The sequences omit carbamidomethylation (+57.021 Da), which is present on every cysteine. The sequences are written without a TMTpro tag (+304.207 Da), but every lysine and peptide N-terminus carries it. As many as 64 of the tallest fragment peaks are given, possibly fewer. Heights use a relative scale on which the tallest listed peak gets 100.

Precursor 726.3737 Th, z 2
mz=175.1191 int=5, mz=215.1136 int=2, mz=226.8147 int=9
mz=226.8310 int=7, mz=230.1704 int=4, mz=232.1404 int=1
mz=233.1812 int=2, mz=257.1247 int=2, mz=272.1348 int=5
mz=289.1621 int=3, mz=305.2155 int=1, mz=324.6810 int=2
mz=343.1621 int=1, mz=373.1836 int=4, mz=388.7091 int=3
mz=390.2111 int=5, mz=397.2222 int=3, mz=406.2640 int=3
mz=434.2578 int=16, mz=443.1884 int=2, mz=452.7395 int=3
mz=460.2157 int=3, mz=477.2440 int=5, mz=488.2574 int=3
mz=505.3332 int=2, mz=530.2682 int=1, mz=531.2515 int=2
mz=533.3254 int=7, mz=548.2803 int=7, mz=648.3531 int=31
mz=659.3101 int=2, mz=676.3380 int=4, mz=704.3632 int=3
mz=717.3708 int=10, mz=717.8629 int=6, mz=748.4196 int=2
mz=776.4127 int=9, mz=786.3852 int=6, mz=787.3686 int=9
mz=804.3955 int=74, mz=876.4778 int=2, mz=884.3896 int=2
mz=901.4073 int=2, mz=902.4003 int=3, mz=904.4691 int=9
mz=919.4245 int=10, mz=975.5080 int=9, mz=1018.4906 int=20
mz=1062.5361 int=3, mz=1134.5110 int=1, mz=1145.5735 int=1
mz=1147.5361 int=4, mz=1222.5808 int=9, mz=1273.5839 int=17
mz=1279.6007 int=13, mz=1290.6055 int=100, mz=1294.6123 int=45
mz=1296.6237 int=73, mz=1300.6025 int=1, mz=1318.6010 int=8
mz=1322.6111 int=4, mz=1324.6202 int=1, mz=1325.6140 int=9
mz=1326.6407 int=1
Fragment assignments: 175.1191 is y_1 +R | 232.1404 is y_2 +G | 289.1621 is y_3 +G | 390.2111 is y_4 +T | 477.2440 is y_5 +S | 548.2803 is y_6 +A | 676.3380 is y_7 +Q | 804.3955 is y_8 +Q | 919.4245 is y_9 +D | 460.2157 is y_9++ | 1018.4906 is y_10 +V | 434.2578 is b_1 +E | 533.3254 is b_2 +V | 648.3531 is b_3 +D | 776.4127 is b_4 +Q | 904.4691 is b_5 +Q | 975.5080 is b_6 +A | 1062.5361 is b_7 +S | 215.1136 is y_2-NH3 | 272.1348 is y_3-NH3 | 373.1836 is y_4-NH3 | 530.2682 is y_6-H2O | 531.2515 is y_6-NH3 | 659.3101 is y_7-NH3 | 786.3852 is y_8-H2O | 787.3686 is y_8-NH3 | 901.4073 is y_9-H2O | 902.4003 is y_9-NH3 | 1145.5735 is b_8-H2O | 406.2640 is a_1 | 505.3332 is a_2 | 748.4196 is a_4 | 876.4778 is a_5 | 717.3708 is p-H2O++ | 717.8629 is p-NH3++ | 257.1247 is internal-QQ | 343.1621 is internal-VDQ | 443.1884 is internal-DQQA | 305.2155 is intact tag
Peptide candidates:
- EVDQQASTGGR (confident)
Chemical formula: C52[13C]7H99N17[15N]2O23
Monoisotopic mass: 1450.7337 Da
Bond coverage: 10 of 10
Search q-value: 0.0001
Residues the ladder does not order: none

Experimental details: The proteins had been digested by trypsin. The peptides were measured on Orbitrap Fusion Lumos.